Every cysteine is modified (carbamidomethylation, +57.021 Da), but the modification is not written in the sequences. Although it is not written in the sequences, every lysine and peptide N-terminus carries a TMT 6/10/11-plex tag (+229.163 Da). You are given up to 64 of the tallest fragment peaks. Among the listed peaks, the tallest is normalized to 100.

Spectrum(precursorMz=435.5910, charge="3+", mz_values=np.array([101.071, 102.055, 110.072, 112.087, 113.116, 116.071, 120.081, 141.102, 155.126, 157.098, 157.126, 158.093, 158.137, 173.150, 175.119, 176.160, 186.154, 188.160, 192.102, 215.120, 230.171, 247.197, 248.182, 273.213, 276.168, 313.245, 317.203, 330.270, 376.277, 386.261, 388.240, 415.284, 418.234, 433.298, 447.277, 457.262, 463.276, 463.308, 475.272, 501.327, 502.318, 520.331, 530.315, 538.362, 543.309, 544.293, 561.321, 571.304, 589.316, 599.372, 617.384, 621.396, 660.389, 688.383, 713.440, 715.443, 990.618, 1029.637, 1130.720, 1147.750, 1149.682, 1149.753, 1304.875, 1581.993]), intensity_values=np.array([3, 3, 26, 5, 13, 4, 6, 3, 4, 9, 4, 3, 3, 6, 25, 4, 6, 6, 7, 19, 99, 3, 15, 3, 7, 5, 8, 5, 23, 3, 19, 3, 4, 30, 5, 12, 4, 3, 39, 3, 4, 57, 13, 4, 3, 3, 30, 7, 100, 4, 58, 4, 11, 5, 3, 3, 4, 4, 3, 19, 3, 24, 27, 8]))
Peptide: SASNVPSGK (firm)
Calculated mass: 1303.7502 Da
Precursor mass error: +0.8 ppm
Matched intensity: 60%
Bond coverage: 8 of 8
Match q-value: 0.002
Organism: Homo sapiens
Observed mass: 1303.751 Da
Interpreted peaks: 230.171 -> intact tag, 317.203 -> b1, 376.277 -> y1, 388.240 -> b2, 433.298 -> y2, 447.277 -> a3, 457.262 -> b3-H2O, 475.272 -> b3, 502.318 -> y3-H2O, 520.331 -> y3, 561.321 -> a4, 571.304 -> b4-H2O, 589.316 -> b4, 599.372 -> y4-H2O, 617.384 -> y4, 660.389 -> a5, 688.383 -> b5

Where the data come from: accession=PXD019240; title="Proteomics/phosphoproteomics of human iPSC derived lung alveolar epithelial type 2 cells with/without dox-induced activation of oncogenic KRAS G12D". The sample was obtained from Homo sapiens. Sample conditions: strain: iPSC line with NKX2-1 GFP and SFTPC tdTomato reporters; material: iPSC-derived alveolar epithelial type 2 cells; genotype: doxycycline-inducible KRAS G12D in AAVS1; extract: whole proteome; tmt mix: doxycycline vs vehicle. The sample was digested using trypsin. The instrument used was Q Exactive HF-X. Peaks come from MaxQuant's processed lists, in which most multiply charged fragments are given as 1+.